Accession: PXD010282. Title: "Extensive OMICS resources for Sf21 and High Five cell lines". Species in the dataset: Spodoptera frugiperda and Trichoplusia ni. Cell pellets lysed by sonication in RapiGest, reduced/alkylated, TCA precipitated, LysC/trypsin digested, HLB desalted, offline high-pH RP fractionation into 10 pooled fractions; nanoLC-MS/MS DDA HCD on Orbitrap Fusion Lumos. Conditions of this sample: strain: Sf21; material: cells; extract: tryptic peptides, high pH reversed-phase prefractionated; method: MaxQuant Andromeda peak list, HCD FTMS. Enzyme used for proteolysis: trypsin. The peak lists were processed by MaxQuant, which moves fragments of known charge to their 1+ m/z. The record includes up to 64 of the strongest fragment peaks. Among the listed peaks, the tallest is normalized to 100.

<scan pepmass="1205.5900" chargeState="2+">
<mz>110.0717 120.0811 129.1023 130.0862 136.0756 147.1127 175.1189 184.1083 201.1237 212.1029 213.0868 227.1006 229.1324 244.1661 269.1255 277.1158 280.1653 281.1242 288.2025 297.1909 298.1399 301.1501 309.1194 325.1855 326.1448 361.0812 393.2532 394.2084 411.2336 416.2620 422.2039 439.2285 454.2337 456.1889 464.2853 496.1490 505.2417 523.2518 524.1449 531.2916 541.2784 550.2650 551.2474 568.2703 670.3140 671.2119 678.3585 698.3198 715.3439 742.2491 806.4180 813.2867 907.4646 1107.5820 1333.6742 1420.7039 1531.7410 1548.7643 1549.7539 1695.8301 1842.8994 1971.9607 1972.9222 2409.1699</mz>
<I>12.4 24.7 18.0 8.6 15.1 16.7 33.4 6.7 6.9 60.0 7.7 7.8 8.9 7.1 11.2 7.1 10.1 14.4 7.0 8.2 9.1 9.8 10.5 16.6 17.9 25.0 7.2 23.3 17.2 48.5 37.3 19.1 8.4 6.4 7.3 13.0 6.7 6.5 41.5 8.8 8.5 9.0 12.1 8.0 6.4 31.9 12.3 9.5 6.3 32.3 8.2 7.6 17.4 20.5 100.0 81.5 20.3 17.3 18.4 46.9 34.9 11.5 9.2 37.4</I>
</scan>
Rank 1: GGPNIEFFQSPESLTQFDQIR
Est. probability: 99%
PTMs: none
Chemical formula: C108H160N28O35
Error: +2.2 ppm
Explained intensity: 63%
Termini: one end was not made by the enzyme
Order not shown by the fragments: G1-P3, P11-E12, S13-L14
Fragment assignments: {"imm(F)": 120.0811, "y1": 175.1189, "a3": 184.1083, "int. SL": 201.1237, "b3": 212.1029, "int. PE": 227.1006, "int. GPN": 269.1255, "int. EF": 277.1158, "y2": 288.2025, "b4-NH3": 309.1194, "int. PNI": 325.1855, "b4": 326.1448, "a5": 411.2336, "y3": 416.2620, "b5-NH3": 422.2039, "b5": 439.2285, "y4": 531.2916, "b6-H2O": 550.2650, "b6-NH3": 551.2474, "b6": 568.2703, "y5": 678.3585, "b7-NH3": 698.3198, "b7": 715.3439, "y6": 806.4180, "y7": 907.4646, "y9": 1107.5820, "y11": 1333.6742, "y12": 1420.7039, "y13-NH3": 1531.7410, "y13": 1548.7643, "y14": 1695.8301, "y15": 1842.8994, "y16": 1971.9607}